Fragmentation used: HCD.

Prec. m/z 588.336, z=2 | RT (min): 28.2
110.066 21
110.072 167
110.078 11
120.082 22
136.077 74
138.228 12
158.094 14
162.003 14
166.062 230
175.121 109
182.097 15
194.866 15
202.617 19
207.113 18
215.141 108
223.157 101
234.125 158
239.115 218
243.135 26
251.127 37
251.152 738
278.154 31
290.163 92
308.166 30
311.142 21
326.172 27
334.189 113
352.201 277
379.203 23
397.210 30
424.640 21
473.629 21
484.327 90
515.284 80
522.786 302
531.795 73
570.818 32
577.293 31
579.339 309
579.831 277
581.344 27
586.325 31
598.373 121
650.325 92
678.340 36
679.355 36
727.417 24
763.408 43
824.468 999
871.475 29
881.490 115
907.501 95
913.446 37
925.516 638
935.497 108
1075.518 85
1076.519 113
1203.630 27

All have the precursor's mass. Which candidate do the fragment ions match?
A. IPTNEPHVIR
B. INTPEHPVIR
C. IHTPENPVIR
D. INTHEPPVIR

Option C, IHTPENPVIR. Matched b and y ion counts: 2 for A, 3 for B, 9 for C and 3 for D.

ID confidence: 99%
Interpreted peaks: y7 (824.468); b2 (251.152); y8 (925.516); y9-H2O++ (522.786); b3 (352.201); int HT (239.115); immonium H (110.072); y5 (598.373); b3-H2O (334.189); y1 (175.121); a2 (223.157); y8-H2O (907.501); y4 (484.327); y9++ (531.795); y5-NH3 (581.344); y6 (727.417); y1-NH3 (158.094)